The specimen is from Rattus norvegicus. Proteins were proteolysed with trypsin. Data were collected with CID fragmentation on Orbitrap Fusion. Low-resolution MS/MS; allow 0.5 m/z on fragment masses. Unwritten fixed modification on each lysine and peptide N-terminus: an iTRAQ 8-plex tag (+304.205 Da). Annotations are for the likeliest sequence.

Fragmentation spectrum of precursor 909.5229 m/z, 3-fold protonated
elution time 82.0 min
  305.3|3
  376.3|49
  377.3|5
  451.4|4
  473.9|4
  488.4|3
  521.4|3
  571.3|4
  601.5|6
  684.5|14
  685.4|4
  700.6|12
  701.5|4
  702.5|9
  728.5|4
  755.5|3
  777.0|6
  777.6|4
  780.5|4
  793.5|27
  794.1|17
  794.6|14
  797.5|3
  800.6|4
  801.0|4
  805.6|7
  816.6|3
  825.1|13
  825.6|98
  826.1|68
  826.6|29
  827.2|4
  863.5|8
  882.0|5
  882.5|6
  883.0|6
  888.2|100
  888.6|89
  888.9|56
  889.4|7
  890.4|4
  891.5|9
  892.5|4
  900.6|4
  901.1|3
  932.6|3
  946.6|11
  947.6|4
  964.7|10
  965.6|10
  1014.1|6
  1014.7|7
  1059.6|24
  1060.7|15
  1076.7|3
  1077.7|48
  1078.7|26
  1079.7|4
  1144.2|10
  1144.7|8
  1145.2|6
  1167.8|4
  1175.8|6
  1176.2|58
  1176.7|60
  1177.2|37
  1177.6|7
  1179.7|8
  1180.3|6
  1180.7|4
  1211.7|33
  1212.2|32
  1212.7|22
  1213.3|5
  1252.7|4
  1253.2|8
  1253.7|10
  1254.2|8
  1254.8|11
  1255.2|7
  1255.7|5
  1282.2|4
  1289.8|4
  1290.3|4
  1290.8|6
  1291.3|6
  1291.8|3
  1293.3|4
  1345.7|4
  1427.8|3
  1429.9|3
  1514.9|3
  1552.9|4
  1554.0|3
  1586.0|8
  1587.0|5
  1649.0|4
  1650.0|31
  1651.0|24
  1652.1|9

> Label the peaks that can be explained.
y1 +K (451.4) | y4 +QM[Oxidation]A (797.5) | y8 (1552.9) | y8^2 (777.0) | y9 +P (1650.0) | y9^2 (825.6) | y10^2 +I (882.0) | y11^2 +T (932.6) | y12^2 +Y (1014.1) | y15^2 +PQV (1176.2) | b1 +A (376.3) | b3 +PQ (601.5) | b4 +V (700.6) | b5 +Y (863.5) | b6 +T (964.7) | b7 +I (1077.7) | y4-17 (780.5) | b6-18 (946.6) | b7-18 (1059.6) | b9-18 (1253.7) | b9-17 (1254.8) | b1 iso1 (377.3) | b4 iso1 (701.5) | b7-18 iso1 (1060.7) | b7 iso1 (1078.7) | y8 iso1 (1554.0) | y9 iso1 (1651.0)

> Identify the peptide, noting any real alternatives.
APQVYTIPPPKEQM[Oxidation]AK, 99%

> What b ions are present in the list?
b1, b3, b4, b5, b6 and b7.

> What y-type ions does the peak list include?
y1, y4, y8, y9, y10, y11, y12 and y15.